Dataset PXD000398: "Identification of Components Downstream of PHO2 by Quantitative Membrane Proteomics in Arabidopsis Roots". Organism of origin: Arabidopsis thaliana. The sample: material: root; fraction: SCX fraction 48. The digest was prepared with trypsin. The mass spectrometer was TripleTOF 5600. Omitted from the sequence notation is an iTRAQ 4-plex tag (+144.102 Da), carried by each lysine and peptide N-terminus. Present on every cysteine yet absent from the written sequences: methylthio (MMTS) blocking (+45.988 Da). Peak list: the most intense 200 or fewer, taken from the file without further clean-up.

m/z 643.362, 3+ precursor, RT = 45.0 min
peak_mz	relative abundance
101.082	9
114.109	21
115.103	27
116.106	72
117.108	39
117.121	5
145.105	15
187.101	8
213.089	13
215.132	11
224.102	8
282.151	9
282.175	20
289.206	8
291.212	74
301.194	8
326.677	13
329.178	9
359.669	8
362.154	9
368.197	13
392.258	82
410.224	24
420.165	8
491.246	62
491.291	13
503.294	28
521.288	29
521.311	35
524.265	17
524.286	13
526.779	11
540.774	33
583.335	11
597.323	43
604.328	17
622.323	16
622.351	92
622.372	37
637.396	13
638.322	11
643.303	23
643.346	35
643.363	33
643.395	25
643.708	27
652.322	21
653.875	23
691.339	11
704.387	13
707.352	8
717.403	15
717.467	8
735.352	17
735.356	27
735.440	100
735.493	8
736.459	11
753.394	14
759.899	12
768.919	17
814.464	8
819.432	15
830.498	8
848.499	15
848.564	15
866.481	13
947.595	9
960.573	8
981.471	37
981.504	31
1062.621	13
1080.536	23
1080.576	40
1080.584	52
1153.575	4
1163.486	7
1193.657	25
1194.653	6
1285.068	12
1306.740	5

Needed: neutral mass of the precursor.
1927.064 Da, calculated as (m/z − 1.00728) × 3.

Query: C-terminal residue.
Lysine, K.

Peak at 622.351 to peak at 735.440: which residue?
A difference of 113.089 is observed; it matches leucine or isoleucine (L/I), residue mass 113.084.

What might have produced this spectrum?
HQNQTLDVILTETK, confident

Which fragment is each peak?
114.11 (reporter ion), 115.10 (reporter ion), 116.11 (reporter ion), 117.11 (reporter ion), 117.12 (reporter ion), 291.21 (y1), 392.26 (y2), 410.22 (b2), 491.25 (b7(2+)), 503.29 (y3-H2O), 521.31 (y3), 524.27 (b3), 540.77 (b8(2+)), 597.32 (b9(2+)), 622.35 (y4), 643.36 (p(3+)), 652.32 (b4), 653.88 (b10(2+)), 704.39 (b11(2+)), 735.36 (b5-H2O), 735.44 (y5), 759.90 (b12-H2O(2+)), 768.92 (b12(2+)), 819.43 (b13(2+)), 830.50 (y6-H2O), 947.60 (y7), 981.47 (b7), 1062.62 (y8), 1080.54 (b8), 1193.66 (b9), 1194.65 (b9 13C), 1306.74 (b10)

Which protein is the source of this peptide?
Nitrate reductase [NADH] 1 (NIA1, P11832), residues 36 to 49; it is shared, with other genes numbering 1.